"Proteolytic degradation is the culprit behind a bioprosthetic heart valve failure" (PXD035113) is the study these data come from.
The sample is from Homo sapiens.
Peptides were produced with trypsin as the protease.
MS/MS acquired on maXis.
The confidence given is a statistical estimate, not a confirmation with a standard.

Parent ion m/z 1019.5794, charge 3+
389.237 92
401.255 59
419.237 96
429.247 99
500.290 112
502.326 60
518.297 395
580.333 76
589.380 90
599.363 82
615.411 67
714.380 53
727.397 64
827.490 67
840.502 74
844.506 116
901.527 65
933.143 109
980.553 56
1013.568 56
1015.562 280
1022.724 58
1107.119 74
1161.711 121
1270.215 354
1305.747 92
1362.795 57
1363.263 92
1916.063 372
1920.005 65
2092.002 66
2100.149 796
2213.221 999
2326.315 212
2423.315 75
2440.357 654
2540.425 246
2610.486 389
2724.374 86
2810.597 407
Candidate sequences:
#1 VFSLAVNLIAIDSQVLC[Carbamidomethyl]GAVK[Carbamidomethyl]WLILEK (confidence 0.25)
#2 VFSLAVNLIAID[Carbamidomethyl]SQVLC[Carbamidomethyl]GAVKWLILEK (confidence 0.10)
Positional isomers that this scan does not fully resolve.
Precursor neutral mass: 3055.716 Da
Assigned peaks (best match):
  2213.221 y19
  2100.149 y18
  2440.357 y21
  2810.597 y25
  518.297 b5
  2610.486 y23
  1916.063 y16
  1270.215 y22++
  2326.315 y20
  844.506 b8
  500.290 b5-H2O
  429.247 b4-H2O
  389.237 y3
  1305.747 y23++
  599.363 b6-H2O
  2423.315 y21-NH3
  1107.119 y19++
  615.411 y5
  502.326 y4
  401.255 y6++
  1013.568 p-H2O+++
  714.380 b7-NH3